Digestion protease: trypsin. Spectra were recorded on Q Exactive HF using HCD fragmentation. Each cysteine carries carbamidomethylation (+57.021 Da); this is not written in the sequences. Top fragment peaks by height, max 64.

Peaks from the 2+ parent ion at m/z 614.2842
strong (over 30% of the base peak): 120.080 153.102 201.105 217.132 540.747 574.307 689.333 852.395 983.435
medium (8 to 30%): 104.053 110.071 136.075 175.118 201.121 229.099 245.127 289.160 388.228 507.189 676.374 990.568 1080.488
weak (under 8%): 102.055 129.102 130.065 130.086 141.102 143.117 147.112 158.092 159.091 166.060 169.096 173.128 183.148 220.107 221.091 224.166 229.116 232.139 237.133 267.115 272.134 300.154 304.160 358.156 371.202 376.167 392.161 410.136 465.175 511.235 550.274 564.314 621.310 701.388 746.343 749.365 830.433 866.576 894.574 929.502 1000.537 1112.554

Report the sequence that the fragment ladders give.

For the precursor at m/z 614.2842 in charge state 2+, the neutral mass is 1226.554 Da.

y series read C-terminus first; origin at water plus a proton (19.018):
y1 175.118: +156.100 = R
y2 232.139: +57.021 = G
y3 289.160: +57.021 = G
y4 388.228: +99.068 = V
y5 574.307: +186.079 = W
y6 689.333: +115.026 = D
y7 852.395: +163.062 = Y
y8 983.435: +131.040 = M
y9 1080.488: +97.053 = P
From the end of the y ladder to the whole peptide (MH+): 147.07 = F

b series from the N-terminal end, starting value H+ (1.007):
b2 245.127: +244.120 = a gap that could be F + P, or L/I + M
b3 376.167: +131.040 = M

The peptide comes out as FPMYDWVGGR, calculated mass 1226.554 Da.

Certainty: very high
Identified fragments: y_7 (852.40); y_8 (983.44); immonium F (120.08); y_5 (574.31); internal-PM-CO (201.11); y_6 (689.33); a_2 (217.13); y_9++ (540.75); internal-PM (229.10); b_2 (245.13); y_3 (289.16); y_9 (1080.49); y_1 (175.12); y_4 (388.23); immonium Y (136.08); internal-PMYD (507.19); immonium M (104.05); internal-PMY (392.16); b_3 (376.17); y_1-NH3 (158.09); internal-MYD (410.14); immonium W (159.09); y_3-NH3 (272.13); internal-YDW (465.18); b_3-H2O (358.16); y_4-NH3 (371.20); y_2 (232.14)